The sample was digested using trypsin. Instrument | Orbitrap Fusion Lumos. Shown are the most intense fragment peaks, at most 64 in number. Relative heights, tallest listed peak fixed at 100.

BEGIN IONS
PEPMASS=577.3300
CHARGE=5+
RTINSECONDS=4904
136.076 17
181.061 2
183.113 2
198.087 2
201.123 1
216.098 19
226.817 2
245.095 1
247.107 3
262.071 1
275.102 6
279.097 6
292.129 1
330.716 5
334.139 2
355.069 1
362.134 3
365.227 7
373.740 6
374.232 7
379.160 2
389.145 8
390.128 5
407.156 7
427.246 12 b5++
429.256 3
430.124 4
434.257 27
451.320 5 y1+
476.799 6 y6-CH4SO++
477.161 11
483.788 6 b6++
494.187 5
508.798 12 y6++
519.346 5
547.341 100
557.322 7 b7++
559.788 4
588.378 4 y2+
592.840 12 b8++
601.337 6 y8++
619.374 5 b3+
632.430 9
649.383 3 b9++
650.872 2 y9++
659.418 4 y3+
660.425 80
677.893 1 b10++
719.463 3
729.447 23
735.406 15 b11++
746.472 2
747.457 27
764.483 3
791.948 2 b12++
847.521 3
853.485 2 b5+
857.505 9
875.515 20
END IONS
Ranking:
1. (+304.21)-TNVPHIFAIGDIVGQPM(+15.99)LAHK(+304.21) (very high)
Elemental formula: C119[13C]14H214N30[15N]4O34S; Precursor mass error: +0.1 ppm; Share of listed intensity explained: 19%; Bonds covered: 14 of 20; Order not fixed by the main ion series: T1-V3, P4-H5, G14-Q15, P16-L18